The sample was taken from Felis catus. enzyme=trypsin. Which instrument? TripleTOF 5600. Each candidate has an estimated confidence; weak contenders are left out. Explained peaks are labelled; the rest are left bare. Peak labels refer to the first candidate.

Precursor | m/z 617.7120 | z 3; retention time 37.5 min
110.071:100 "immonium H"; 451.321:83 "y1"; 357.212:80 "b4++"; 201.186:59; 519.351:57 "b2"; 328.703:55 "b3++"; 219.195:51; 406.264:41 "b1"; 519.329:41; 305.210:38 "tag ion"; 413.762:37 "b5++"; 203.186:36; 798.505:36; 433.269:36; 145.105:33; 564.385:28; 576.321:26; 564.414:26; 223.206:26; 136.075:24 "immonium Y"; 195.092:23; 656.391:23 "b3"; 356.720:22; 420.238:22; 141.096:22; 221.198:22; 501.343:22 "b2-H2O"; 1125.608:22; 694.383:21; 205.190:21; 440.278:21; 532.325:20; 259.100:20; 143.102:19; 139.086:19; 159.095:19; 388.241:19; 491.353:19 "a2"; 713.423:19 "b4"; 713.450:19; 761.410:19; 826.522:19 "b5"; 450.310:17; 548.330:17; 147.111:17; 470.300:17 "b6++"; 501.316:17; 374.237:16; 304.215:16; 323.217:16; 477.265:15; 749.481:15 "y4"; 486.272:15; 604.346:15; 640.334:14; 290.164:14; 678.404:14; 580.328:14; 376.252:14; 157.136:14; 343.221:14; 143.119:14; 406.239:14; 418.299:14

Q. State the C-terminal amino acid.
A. Lysine, K.

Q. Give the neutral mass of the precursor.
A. Neutral mass = 3 × (m/z − 1.00728) = 1850.114 Da.

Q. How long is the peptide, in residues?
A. 11 residues long.

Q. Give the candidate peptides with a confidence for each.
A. [+304.2054]-TIHGLIYNALK[+304.2054] (confidence 0.99)